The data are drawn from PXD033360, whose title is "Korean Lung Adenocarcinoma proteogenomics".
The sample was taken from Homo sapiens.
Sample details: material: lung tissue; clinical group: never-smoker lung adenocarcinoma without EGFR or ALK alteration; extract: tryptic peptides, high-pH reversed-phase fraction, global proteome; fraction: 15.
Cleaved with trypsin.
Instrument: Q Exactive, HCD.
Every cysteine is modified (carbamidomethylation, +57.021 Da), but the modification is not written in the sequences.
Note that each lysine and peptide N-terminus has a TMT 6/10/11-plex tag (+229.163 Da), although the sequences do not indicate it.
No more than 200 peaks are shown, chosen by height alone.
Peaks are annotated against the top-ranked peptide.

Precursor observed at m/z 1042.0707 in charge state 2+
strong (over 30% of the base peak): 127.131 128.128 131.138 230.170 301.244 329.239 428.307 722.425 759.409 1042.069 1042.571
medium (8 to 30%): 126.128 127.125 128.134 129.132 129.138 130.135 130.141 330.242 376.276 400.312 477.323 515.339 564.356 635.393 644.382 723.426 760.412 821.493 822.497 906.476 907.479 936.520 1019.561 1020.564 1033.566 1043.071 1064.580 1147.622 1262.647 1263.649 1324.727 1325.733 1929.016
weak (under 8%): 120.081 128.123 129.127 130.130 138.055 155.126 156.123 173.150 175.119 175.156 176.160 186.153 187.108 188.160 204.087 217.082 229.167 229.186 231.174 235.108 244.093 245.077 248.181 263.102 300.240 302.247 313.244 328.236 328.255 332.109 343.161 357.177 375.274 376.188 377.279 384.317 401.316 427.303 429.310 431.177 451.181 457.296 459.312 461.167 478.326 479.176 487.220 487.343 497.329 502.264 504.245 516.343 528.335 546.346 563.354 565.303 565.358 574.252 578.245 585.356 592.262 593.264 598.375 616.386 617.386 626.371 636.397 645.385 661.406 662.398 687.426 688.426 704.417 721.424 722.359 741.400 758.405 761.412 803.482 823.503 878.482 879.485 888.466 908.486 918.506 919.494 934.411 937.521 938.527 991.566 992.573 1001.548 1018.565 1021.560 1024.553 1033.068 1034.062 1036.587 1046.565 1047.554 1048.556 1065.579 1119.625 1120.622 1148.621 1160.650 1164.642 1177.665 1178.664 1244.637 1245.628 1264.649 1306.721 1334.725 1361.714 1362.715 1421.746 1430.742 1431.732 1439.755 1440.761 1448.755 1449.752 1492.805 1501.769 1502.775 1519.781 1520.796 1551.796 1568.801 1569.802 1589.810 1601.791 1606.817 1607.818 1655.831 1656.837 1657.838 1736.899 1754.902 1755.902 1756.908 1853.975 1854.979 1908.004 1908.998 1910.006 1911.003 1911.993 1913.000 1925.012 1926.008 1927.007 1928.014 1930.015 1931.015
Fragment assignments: 376.276 y1, 477.323 y2, 564.356 y3, 635.393 y4, 722.425 y5, 821.493 y6, 936.520 y7, 1064.580 y8, 1177.665 y9, 1324.727 y10, 1439.755 y11, 1568.801 y12, 1655.831 y13, 1754.902 y14, 329.239 b1, 428.307 b2, 515.339 b3, 644.382 b4, 759.409 b5, 906.476 b6, 1019.561 b7, 1147.622 b8, 1262.647 b9, 1361.714 b10, 1448.755 b11, 1519.781 b12, 1606.817 b13, 459.312 y2-H2O, 546.346 y3-H2O, 617.386 y4-H2O, 704.417 y5-H2O, 803.482 y6-H2O, 918.506 y7-H2O, 919.494 y7-NH3, 1046.565 y8-H2O, 1047.554 y8-NH3, 1306.721 y10-H2O, 1421.746 y11-H2O, 1736.899 y14-H2O, 497.329 b3-H2O, 626.371 b4-H2O, 741.400 b5-H2O, 888.466 b6-H2O, 1001.548 b7-H2O, 1244.637 b9-H2O, 1245.628 b9-NH3, 1430.742 b11-H2O, 1431.732 b11-NH3, 1501.769 b12-H2O, 301.244 a1, 400.312 a2, 487.343 a3, 616.386 a4, 878.482 a6, 991.566 a7, 1119.625 a8, 1033.068 precursor-H2O++, 1033.566 precursor-NH3++, 1042.069 precursor++, 187.108 VS internal, 217.082 SE internal, 235.108 DF-CO internal, 244.093 QD internal, 245.077 ED internal, 263.102 DF internal, 332.109 SED internal, 343.161 QDV internal, 357.177 LQD internal, 376.188 DFL internal, 431.177 VSED internal, 479.176 SEDF internal, 504.245 DFLQ internal, 120.081 F immonium, 230.170 whole tag, 126.128 reporter, 127.125 reporter, 127.131 reporter, 128.123 reporter, 128.128 reporter, 128.134 reporter, 129.127 reporter, 129.132 reporter, 129.138 reporter, 130.130 reporter, 130.135 reporter, 130.141 reporter, 131.138 reporter, 231.174 whole tag isotope, 302.247 a1 isotope, 330.242 b1 isotope, 377.279 y1 isotope, 401.316 a2 isotope, 429.310 b2 isotope, 478.326 y2 isotope, 516.343 b3 isotope, 565.358 y3 isotope, 636.397 y4 isotope, 645.385 b4 isotope, 723.426 y5 isotope, 760.412 b5 isotope, 761.412 b5 2nd isotope, 822.497 y6 isotope, 823.503 y6 2nd isotope, 879.485 a6 isotope, 907.479 b6 isotope, 908.486 b6 2nd isotope, 937.521 y7 isotope, 938.527 y7 2nd isotope, 992.573 a7 isotope, 1020.564 b7 isotope, 1021.560 b7 2nd isotope, 1034.062 precursor-NH3++ isotope, 1042.571 precursor++ isotope, 1043.071 precursor++ 2nd isotope, 1048.556 y8-NH3 isotope, 1065.579 y8 isotope, 1120.622 a8 isotope, 1148.621 b8 isotope, 1178.664 y9 isotope, 1263.649 b9 isotope, 1264.649 b9 2nd isotope, 1325.733 y10 isotope, 1362.715 b10 isotope, 1440.761 y11 isotope, 1449.752 b11 isotope, 1502.775 b12-H2O isotope, 1520.796 b12 isotope, 1569.802 y12 isotope, 1656.837 y13 isotope, 1657.838 y13 2nd isotope, 1755.902 y14 isotope, 1756.908 y14 2nd isotope
Interpretation: VVSEDFLQDVSASTK [very high, 99%]
Modifications: only the fixed ones
Molecular formula: C86[13C]8H153N19[15N]2O31
Precursor mass error: +0.9 ppm
Explained intensity: 91%
Cleavages seen: 14 of 14
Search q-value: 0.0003
Observed mass: 2082.127 Da
Order not shown by the fragments: none